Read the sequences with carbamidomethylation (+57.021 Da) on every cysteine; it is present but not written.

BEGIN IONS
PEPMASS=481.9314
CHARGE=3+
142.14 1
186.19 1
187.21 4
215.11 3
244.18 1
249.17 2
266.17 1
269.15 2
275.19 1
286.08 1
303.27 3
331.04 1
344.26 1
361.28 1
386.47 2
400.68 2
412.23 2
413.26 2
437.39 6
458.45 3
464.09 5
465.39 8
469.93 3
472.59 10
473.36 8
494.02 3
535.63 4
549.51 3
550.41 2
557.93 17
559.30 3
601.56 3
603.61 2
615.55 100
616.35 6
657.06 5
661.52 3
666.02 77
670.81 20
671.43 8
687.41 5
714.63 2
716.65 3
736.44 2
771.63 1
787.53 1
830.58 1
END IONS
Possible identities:
1) ITDQILNDIDRK 99%
Modified residues: none
Molecular formula: C61H106N18O22
Explained intensity: 64%
Cleavages seen: 6 of 11
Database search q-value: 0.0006
Measured neutral mass: 1442.772 Da
Order not shown by the fragments: L6-D10, R11-K12
Peak labels: 187.21 -> a2; 215.11 -> b2; 303.27 -> y2; 437.39 -> y7++; 458.45 -> b4; 494.02 -> y8++; 557.93 -> y9++; 615.55 -> y10++; 657.06 -> y11-H2O++; 666.02 -> y11++

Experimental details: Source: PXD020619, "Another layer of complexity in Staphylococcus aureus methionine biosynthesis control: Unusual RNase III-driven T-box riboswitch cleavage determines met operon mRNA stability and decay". The sample is from Staphylococcus aureus subsp. aureus str. Newman. Experimental condition: strain: Newman; material: cells; medium: chemically defined medium without methionine; treatment: methionine addition after methionine deprivation; dose: 10 mM methionine. Protease for the digest: trypsin. The fragment scans are low resolution (about ±0.5 m/z).